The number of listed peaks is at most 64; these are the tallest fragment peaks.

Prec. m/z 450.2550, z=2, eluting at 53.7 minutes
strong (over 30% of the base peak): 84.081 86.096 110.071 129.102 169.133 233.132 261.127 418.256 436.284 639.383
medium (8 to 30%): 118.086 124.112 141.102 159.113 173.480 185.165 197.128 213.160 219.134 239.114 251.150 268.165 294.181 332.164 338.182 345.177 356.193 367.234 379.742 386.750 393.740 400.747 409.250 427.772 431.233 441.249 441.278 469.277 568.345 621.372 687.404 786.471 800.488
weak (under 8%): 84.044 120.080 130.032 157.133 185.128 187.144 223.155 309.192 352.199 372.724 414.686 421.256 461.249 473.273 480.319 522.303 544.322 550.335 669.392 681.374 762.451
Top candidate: M(ox)LAVLHTV (99%)
Modified residues: oxidation on M1; Elemental formula: C40H70N10O11S; Cleavages seen: 6 of 7; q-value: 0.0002; Organism: Homo sapiens; Observed mass: 898.495 Da; Order taken from the database: M1-L2
Assignments:
- 86.096: imm(L/I)
- 110.071: imm(H)
- 118.086: y1
- 157.133: int(LA-CO)
- 185.128: int(LA)
- 185.165: int(VL-CO)
- 197.128: b2-CH4SO
- 213.160: int(VL)
- 219.134: y2
- 223.155: int(LH-CO)
- 233.132: a2
- 239.114: int(HT)
- 251.150: int(LH)
- 261.127: b2
- 268.165: b3-CH4SO
- 332.164: b3
- 338.182: y3-H2O
- 352.199: int(LHT)
- 356.193: y3
- 367.234: b4-CH4SO
- 418.256: prec-CH4SO 2+
- 421.256: int(AVLH)
- 431.233: b4
- 441.249: prec-H2O 2+
- 469.277: y4
- 480.319: b5-CH4SO
- 544.322: b5
- 550.335: y5-H2O
- 568.345: y5
- 621.372: y6-H2O
- 639.383: y6
- 681.374: b6

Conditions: Sample from Homo sapiens. Sample details: run type: fraction series; strain: SK-N-MC expressing HLA-A*02:01; material: cells; health: Ewing sarcoma; treatment: interferon gamma; dose: 100 IU/mL; time: 24 h; extract: HLA class I peptides (bb7.2 immunoprecipitation); fraction: 3. Protease: none. The mass spectrometer used was Orbitrap Fusion, with HCD as the fragmentation method.